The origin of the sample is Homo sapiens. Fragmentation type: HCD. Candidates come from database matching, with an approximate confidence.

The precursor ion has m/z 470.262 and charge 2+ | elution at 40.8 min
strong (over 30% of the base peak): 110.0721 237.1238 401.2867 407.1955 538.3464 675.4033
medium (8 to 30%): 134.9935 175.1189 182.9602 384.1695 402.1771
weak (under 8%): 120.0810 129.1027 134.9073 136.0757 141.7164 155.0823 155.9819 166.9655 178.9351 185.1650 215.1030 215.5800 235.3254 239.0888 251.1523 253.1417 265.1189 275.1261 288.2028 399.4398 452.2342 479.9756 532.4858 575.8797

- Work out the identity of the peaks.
  y1+ +R at 175.1189 | y2+ +I at 288.2028 | y3+ +I at 401.2867 | y4+ +H at 538.3464 | y5+ +H at 675.4033 | b2+ +TY at 265.1189 | b3+ +H at 402.1771 | b3-H2O+ at 384.1695 | a2+ at 237.1238 | internal HI at 251.1523 | internal HH at 275.1261 | immonium H at 110.0721 | immonium Y at 136.0757

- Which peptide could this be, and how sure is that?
  TYHHIIR
Confidence: very high
Other possibilities: n/a

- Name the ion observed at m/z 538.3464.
  What appears at m/z 538.3464 is y4+, namely the last 4 residues (HIIR), charge 1+.

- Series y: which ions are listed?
  y1, y2, y3, y4 and y5.

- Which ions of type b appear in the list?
  b2 and b3.

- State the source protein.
  Small ribosomal subunit protein mS39 (PTCD3, Q96EY7), residues 371 to 377.